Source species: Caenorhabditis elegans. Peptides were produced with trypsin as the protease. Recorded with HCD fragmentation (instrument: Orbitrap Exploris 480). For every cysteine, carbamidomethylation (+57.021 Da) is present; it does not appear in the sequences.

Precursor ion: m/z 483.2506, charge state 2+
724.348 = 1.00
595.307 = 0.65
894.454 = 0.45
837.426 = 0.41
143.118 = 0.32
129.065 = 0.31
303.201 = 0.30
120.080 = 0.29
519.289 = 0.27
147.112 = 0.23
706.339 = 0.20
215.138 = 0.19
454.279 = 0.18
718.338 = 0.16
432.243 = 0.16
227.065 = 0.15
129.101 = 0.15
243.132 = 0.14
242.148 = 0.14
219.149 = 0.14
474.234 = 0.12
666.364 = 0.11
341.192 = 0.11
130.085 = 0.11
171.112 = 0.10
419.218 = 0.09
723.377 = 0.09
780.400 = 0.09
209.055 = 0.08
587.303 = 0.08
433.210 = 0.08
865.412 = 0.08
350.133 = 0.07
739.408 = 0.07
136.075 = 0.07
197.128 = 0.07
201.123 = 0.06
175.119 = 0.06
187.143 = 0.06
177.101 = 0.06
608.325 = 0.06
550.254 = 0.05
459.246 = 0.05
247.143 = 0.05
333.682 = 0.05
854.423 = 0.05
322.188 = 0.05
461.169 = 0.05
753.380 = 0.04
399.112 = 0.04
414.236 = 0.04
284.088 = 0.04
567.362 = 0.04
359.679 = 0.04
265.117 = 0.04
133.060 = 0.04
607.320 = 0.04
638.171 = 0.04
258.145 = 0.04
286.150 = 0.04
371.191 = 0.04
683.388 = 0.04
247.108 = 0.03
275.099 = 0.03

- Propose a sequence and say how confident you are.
  AGLEYEGVK (firm)

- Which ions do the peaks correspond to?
  147.11 y1, 303.20 y3, 432.24 y4, 595.31 y5, 724.35 y6, 837.43 y7, 419.22 y7 2+, 894.45 y8, 129.07 b2, 242.15 b3, 371.19 b4, 129.10 y1-H2O, 130.09 y1-NH3, 414.24 y4-H2O, 706.34 y6-H2O, 143.12 internal GL-CO, 171.11 internal GL, 215.14 internal LE-CO, 243.13 internal LE, 350.13 internal YEG, 136.08 immonium Y

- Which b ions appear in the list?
  b2, b3 and b4.

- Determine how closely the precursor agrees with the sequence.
  The theoretical value, m/z 483.2506, yields a relative error of +0.1 ppm.